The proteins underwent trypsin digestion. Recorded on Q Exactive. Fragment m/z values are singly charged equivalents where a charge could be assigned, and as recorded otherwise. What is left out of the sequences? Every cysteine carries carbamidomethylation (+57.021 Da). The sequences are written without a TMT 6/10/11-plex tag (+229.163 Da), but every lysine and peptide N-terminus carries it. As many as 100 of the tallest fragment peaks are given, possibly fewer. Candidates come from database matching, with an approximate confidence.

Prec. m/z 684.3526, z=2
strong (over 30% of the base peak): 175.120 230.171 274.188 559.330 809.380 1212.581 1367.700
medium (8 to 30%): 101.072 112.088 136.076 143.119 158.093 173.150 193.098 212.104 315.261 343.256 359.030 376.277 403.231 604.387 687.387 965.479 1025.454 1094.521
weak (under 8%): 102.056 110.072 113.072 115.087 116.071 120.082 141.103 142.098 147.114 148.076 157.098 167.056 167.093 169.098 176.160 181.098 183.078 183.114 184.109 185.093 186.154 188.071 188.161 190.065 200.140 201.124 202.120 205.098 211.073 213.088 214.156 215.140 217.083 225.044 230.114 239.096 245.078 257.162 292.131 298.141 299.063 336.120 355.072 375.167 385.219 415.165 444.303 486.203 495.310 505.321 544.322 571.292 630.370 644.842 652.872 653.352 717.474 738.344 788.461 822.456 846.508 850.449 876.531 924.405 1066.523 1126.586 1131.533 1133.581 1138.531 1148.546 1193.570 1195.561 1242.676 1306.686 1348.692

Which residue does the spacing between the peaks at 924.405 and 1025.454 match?
The peaks are 101.049 apart, matching threonine (T) with residue mass 101.048.

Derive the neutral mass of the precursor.
Using (m/z − 1.00728) × 2, the mass is 1366.691 Da.

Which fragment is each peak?
175.120 -> y1, 274.188 -> y2, 403.231 -> y3, 738.344 -> y6, 809.380 -> y7, 924.405 -> y8, 1025.454 -> y9, 343.256 -> b1, 444.303 -> b2, 559.330 -> b3, 630.370 -> b4, 687.387 -> b5, 850.449 -> b6, 965.479 -> b7, 1094.521 -> b8, 158.093 -> y1-NH3, 257.162 -> y2-NH3, 385.219 -> y3-H2O, 315.261 -> a1, 822.456 -> a6, 1066.523 -> a8, 1367.700 -> precursor, 292.131 -> internal AGY, 336.120 -> internal GYD, 102.056 -> Imm-E, 112.088 -> Imm-R-NH3, 136.076 -> Imm-Y, 230.171 -> tag ion

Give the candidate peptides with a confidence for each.
LTDAGYDEVR
Estimated probability: 0.99

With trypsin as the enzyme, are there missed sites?
Missed sites: 0.

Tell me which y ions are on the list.
y1, y2, y3, y6, y7, y8 and y9.